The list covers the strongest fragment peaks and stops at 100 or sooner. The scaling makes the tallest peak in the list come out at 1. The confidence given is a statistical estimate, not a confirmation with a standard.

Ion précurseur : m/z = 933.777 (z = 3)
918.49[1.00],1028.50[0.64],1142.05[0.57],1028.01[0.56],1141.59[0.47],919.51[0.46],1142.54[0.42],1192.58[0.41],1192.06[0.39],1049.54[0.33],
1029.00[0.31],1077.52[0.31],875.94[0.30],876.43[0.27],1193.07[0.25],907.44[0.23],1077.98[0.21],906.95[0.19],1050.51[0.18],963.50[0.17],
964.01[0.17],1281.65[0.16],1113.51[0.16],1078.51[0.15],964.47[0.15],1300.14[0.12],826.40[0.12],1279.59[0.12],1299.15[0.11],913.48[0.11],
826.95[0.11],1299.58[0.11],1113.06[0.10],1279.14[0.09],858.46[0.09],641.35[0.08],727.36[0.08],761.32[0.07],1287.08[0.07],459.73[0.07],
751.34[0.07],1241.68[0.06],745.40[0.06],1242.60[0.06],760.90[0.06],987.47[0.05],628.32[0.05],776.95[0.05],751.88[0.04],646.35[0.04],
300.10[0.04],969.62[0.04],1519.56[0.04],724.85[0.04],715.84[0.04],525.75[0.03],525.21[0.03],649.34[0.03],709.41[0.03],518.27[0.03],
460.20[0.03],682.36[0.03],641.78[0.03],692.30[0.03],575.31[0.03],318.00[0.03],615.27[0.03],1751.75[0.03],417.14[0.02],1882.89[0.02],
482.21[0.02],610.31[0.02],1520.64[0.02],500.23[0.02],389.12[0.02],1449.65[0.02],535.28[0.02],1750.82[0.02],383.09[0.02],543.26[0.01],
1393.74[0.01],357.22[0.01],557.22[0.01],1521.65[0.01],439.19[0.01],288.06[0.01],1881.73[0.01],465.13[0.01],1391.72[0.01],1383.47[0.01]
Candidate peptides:
  TTDVTGAVELPEGVEMVMPGDNIQFK plus a sodium ion in place of a proton (+21.982 Da), site not determined | 0.90
Protein match: Elongation factor Tu (tuf, A0A1E7YQP0)
Peak labels:
300.10: b3-H2O
318.00: b3
417.14: b4
459.73: y8++
500.23: b5-H2O
525.21: y9++
535.28: y4
575.31: b6
628.32: b7-H2O
646.35: b7
649.34: y5
727.36: b8-H2O
745.40: b8
751.88: b15-H2O++
760.90: b15++
826.40: b16++
858.46: y15++
875.94: b17++
906.95: y16++
918.49: y8
919.51: y8 isotope
963.50: y17++
969.62: b10-H2O
987.47: b10
1028.01: y18++
1049.54: y9
1050.51: y9 isotope
1077.52: y19++
1113.51: y20++
1141.59: y21++
1192.06: y22++
1241.68: y23++
1279.59: y11
1299.15: y24++
1391.72: b14
1750.82: b17

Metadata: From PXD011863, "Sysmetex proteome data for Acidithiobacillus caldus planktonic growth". Sample from Acidithiobacillus caldus. Recorded for this sample: material: planktonic cells. The protein sample was treated with trypsin for digestion. The data come from LTQ Orbitrap Elite. Fragments were measured at unit resolution, so match them within 0.5 m/z.